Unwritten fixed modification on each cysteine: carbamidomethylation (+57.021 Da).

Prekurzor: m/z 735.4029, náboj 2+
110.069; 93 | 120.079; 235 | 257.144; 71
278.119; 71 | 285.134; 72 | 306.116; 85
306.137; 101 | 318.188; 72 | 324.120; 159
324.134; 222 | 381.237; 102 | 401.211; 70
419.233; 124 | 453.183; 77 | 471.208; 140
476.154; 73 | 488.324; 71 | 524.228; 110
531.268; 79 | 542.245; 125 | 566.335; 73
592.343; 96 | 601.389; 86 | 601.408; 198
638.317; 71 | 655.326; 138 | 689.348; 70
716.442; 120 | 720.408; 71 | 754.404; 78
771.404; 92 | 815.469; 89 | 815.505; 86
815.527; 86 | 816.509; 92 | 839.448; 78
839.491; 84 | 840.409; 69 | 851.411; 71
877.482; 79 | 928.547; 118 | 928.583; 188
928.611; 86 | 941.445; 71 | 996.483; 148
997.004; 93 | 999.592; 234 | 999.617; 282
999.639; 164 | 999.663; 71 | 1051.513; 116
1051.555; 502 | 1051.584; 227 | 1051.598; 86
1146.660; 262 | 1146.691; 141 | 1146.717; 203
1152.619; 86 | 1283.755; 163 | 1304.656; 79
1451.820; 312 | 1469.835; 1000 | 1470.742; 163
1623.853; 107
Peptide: EGHFAIVDLLLSR
Probability correct: 90%
Lower-ranked matches: -
Chemical formula: C67H108N18O19 | Calculated monoisotopic mass: 1468.8038 Da | Mass error: -8.5 ppm | Bonds covered: 8 of 12 | Organism: Strongyloides stercoralis | Order not fixed by the main ion series: E1-G2, L10-R13
Matched peaks:
110.069,imm. H
120.079,imm. F
306.116,b3-H2O
324.134,b3
453.183,b4-H2O
471.208,b4
488.324,y4
524.228,b5-H2O
542.245,b5
601.408,y5
655.326,b6
716.442,y6
754.404,b7
815.505,y7
851.411,b8-H2O
928.583,y8
999.617,y9
1146.691,y10
1283.755,y11

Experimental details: Derived from Strongyloides stercoralis. Recorded for this sample: material: infective third-stage larvae (iL3); time: 3 days agar plate culture; extract: RapiGest SF in TEAB lysate, tryptic digest. Cleavage enzyme: trypsin. Data acquired on TripleTOF 5600.